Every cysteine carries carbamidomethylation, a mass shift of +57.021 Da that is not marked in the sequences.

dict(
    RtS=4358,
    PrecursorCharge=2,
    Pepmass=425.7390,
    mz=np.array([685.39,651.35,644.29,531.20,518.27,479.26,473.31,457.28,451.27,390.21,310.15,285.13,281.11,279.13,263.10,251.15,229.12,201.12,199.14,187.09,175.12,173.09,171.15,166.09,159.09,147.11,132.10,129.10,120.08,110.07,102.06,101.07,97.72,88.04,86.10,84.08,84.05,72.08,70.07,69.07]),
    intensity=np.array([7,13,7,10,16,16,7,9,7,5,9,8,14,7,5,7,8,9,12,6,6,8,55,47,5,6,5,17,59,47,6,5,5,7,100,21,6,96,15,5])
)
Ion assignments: 166.09 y1 +F, 281.11 y2 +D, 457.28 b4, 685.39 b6 +LD, 263.10 y2-H2O, 201.12 internal TV, 229.12 internal LD, 72.08 immonium V, 84.05 immonium Q-NH3, 84.08 immonium K-NH3, 86.10 immonium L/I, 88.04 immonium D, 101.07 immonium Q, 120.08 immonium F
Best hit: KQTVLDF
Match confidence: possible
Neutral mass: 849.463 Da

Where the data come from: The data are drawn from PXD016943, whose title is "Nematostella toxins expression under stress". This sample is of Nematostella vectensis origin. Digestion: trypsin. The measurements used Q Exactive as the mass spectrometer and HCD for fragmentation.